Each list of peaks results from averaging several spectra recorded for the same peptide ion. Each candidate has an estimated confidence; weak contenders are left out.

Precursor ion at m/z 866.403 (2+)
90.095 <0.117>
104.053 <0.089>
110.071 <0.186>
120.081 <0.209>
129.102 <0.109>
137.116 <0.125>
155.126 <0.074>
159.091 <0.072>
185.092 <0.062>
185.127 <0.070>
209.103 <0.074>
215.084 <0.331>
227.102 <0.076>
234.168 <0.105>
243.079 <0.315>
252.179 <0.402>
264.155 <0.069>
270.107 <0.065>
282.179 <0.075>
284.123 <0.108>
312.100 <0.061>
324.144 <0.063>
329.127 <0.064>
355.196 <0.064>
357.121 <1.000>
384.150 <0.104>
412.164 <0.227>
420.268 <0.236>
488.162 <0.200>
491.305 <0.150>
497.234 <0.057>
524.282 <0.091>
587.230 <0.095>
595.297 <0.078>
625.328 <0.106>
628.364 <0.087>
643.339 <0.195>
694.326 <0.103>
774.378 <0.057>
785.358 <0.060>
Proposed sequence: C(pyrocam)VNMVADLWHAPAPK(pyrocam)
Reliability: 0.90
Mods: cyclised carbamidomethylation on C1 and cyclised carbamidomethylation on K15 | Cleavages seen: 5 of 14 | Residues whose order the peaks leave open: C1-V2, A6-P12, A13-K15
Peak annotations: {"b3": 357.121, "a2": 215.084, "b2": 243.079, "b4": 488.162, "H immonium": 110.071, "b5": 587.230, "M immonium": 104.053, "int. HA": 209.103, "W immonium": 159.091, "a3": 329.127, "y3": 355.196, "int. WH": 324.144}

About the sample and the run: Sampled organism(s): Escherichia coli. Method used for fragmentation: HCD.